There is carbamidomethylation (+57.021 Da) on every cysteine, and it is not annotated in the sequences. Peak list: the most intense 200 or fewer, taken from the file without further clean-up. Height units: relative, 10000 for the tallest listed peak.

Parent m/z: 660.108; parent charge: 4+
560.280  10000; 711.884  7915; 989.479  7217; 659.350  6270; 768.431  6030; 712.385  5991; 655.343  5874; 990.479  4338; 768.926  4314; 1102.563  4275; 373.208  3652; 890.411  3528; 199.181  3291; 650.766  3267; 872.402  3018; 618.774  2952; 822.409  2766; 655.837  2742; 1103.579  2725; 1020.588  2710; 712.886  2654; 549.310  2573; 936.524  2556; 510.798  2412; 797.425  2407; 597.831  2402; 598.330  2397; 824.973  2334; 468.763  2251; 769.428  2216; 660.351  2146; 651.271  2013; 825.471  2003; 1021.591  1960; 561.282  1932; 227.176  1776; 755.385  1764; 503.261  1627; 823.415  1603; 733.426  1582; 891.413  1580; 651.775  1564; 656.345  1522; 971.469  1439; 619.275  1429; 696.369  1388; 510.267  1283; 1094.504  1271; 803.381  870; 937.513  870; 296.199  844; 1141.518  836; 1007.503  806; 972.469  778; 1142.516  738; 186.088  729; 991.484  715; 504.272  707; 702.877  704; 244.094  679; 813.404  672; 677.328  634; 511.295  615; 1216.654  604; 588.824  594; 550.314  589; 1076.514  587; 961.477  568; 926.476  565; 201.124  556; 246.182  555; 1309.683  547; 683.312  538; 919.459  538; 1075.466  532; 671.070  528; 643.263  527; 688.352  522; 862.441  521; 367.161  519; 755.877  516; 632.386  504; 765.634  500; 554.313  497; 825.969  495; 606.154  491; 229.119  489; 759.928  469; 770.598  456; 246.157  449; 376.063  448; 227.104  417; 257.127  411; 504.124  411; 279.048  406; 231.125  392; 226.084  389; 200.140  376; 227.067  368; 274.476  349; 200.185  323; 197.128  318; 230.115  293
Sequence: KLSETEDSVIIIDSSPTALKHPEK - firm
Molecular formula: C115H193N29O41
Protein: ATPase family AAA domain-containing protein 5 (ATAD5, Q96QE3)
Taxon: Homo sapiens
Residues the ladder does not order: K1-E6, P16-K20, P22-K24
Labelled peaks:
373.208: y3
510.267: y4
1020.588: y9
510.798: y9^2+
554.313: y10^2+
597.831: y11^2+
1309.683: y12
655.343: y12^2+
711.884: y13^2+
768.431: y14^2+
824.973: y15^2+
688.352: b6
803.381: b7
890.411: b8
989.479: b9
1102.563: b10
733.426: y6-H2O
588.824: y11-H2O^2+
702.877: y13-H2O^2+
872.402: b8-H2O
971.469: b9-H2O
199.181: internal-II-CO
201.124: internal-LS
227.104: internal-PE
227.176: internal-II
229.119: internal-ID
200.185: internal-II-CO 13C
598.330: y11^2+ 13C
712.385: y13^2+ 13C
712.886: y13^2+ 13C2
825.471: y15^2+ 13C
825.969: y15^2+ 13C2
891.413: b8 13C
972.469: b9-H2O 13C
990.479: b9 13C
991.484: b9 13C2
1021.591: y9 13C

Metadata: The specimen is from Homo sapiens. Sample conditions: treatment: SP1 motif DNA; method: label-free; reduction/alkylation: TCEP and MMTS. The sample was digested using trypsin. How were the ions fragmented? By HCD.